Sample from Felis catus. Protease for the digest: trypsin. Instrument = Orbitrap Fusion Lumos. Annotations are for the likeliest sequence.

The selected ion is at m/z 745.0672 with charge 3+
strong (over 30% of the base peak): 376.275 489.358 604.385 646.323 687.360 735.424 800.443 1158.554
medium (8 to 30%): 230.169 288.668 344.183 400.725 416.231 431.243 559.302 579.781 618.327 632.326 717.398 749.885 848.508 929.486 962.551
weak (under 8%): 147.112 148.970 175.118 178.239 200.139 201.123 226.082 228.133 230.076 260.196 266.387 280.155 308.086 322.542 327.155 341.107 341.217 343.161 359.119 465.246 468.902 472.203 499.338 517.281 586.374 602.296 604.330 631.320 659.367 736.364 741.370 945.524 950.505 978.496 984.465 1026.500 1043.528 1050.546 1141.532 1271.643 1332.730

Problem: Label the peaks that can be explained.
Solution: 376.28 [y(1) +K(tmt)]; 489.36 [y(2) +I]; 604.39 [y(3) +D]; 735.42 [y(4) +M]; 848.51 [y(5) +L]; 962.55 [y(6) +N]; 431.24 [b(2) +(tmt)-SN]; 559.30 [b(3) +Q]; 687.36 [b(4) +Q]; 800.44 [b(5) +L]; 929.49 [b(6) +E]; 1043.53 [b(7) +N]; 1158.55 [b(8) +D]; 1271.64 [b(9) +L]; 586.37 [y(3)-18]; 945.52 [y(6)-17]; 1026.50 [b(7)-17]; 1141.53 [b(8)-17]; 659.37 [a(4)]; 200.14 [internal LN-28]; 228.13 [internal LN]; 230.08 [internal ND]; 341.11 [internal END-18]; 341.22 [internal LNL]; 343.16 [internal NDL]; 359.12 [internal END]; 472.20 [internal LEND]; 230.17 [intact tag]

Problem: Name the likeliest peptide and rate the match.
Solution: (tmt)-SNQQLENDLNLMDIK(tmt)
Confidence: 0.99

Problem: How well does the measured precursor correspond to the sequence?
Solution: The calculated m/z equals 745.0681; accordingly, the error equals -1.3 ppm.